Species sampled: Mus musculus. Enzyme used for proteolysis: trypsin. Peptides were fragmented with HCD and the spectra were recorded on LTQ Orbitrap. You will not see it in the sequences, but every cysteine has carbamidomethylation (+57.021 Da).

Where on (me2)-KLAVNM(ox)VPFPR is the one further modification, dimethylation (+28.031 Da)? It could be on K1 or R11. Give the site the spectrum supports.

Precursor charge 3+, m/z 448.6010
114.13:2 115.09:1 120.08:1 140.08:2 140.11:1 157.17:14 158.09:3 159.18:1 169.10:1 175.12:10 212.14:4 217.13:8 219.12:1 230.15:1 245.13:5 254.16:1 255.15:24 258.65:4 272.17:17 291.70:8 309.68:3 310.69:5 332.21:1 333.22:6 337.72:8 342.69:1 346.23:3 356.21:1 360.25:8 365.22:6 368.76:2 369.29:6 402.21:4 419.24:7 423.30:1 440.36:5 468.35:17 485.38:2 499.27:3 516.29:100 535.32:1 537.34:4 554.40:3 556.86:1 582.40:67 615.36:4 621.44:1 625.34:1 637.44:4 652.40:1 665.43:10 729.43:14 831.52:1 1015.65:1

When tested against y2 at 272.17, y4 at 516.29 and b5 at 582.40, the placement at K1 holds and the placement at R11 does not. K1 is the modified position, so the peptide reads (me2)-K(me2)LAVNM(ox)VPFPR.

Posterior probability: 0.90
Peak labels: {"120.08": "immonium F", "157.17": "a1", "158.09": "y1-NH3", "175.12": "y1", "217.13": "int. PF-CO", "245.13": "int. PF", "254.16": "y2-H2O", "255.15": "y2-NH3", "258.65": "y4++", "272.17": "y2", "291.70": "b5++", "356.21": "b6-H2O++", "365.22": "b6++", "369.29": "b3", "402.21": "y3-NH3", "419.24": "y3", "440.36": "a4", "468.35": "b4", "499.27": "y4-NH3", "516.29": "y4", "554.40": "a5", "582.40": "b5", "615.36": "y5", "665.43": "b6-CH4SO", "729.43": "b6"}